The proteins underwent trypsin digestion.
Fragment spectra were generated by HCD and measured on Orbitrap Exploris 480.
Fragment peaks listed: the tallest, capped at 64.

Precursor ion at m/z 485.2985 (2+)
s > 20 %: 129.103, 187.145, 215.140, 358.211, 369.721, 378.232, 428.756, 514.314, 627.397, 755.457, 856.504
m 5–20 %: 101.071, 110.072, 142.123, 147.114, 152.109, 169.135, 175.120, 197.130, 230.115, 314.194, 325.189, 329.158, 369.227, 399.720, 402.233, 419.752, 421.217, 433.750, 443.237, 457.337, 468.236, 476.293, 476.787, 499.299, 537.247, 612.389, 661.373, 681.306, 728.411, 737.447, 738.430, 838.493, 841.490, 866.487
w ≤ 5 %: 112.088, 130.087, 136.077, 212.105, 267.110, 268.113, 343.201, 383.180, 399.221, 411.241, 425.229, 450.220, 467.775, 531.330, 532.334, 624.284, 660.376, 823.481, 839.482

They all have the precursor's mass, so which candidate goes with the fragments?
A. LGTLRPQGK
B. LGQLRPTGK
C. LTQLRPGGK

C fits best. Per candidate, the matched b and y ions number 4 for A, 5 for B and 12 for C.

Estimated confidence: firm, 99%
Peak assignments:
ion	m/z
y1	147.11
y4	358.21
y5	514.31
y6	627.40
y7	755.46
y7 2+	378.23
y8	856.50
y8 2+	428.76
b2	215.14
b3	343.20
b5	612.39
b8	823.48
y1-H2O	129.10
y1-NH3	130.09
y7-NH3	738.43
y7-NH3 2+	369.72
y8-H2O	838.49
y8-NH3	839.48
y8-H2O 2+	419.75
b2-H2O	197.13
b3-H2O	325.19
a2	187.15
parent-H2O 2+	476.29
parent-NH3 2+	476.79
internal PGG	212.11
internal TQ	230.12
internal TQLR	499.30
imm. Q	101.07
imm. R-NH3	112.09